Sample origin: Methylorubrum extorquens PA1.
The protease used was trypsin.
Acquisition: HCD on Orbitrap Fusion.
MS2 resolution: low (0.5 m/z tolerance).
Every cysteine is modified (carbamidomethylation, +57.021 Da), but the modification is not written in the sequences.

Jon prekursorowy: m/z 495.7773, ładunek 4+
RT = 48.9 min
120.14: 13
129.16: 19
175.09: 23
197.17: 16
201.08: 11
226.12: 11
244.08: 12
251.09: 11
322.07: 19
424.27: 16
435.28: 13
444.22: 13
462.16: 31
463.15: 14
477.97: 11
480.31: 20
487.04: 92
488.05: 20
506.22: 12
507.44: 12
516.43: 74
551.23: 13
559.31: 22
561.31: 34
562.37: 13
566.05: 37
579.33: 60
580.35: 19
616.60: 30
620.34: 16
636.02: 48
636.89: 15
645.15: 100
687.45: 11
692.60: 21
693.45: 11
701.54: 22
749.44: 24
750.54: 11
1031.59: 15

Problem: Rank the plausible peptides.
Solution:
- HLGATVIGTVGSAEKAELAR - firm, 99%

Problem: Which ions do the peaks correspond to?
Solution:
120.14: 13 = unknown
129.16: 19 = unknown
175.09: 23 = y(1)
197.17: 16 = unknown
201.08: 11 = unknown
226.12: 11 = unknown
244.08: 12 = unknown
251.09: 11 = b(2)
322.07: 19 = unknown
424.27: 16 = unknown
435.28: 13 = unknown
444.22: 13 = y(8)^2
462.16: 31 = b(5)-18 or y(14)-18^3
463.15: 14 = unknown
477.97: 11 = unknown
480.31: 20 = b(5)
487.04: 92 = unknown
488.05: 20 = unknown
506.22: 12 = unknown
507.44: 12 = y(10)-18^2
516.43: 74 = y(10)^2
551.23: 13 = unknown
559.31: 22 = y(5)
561.31: 34 = b(6)-18
562.37: 13 = b(6)-18 isotope
566.05: 37 = y(11)^2
579.33: 60 = b(6)
580.35: 19 = b(6) isotope
616.60: 30 = y(12)^2
620.34: 16 = unknown
636.02: 48 = y(13)-18^2
636.89: 15 = unknown
645.15: 100 = y(13)^2
687.45: 11 = y(6)
692.60: 21 = y(14)-18^2 or b(7)
693.45: 11 = unknown
701.54: 22 = y(14)^2
749.44: 24 = b(8)
750.54: 11 = b(8) isotope
1031.59: 15 = y(10)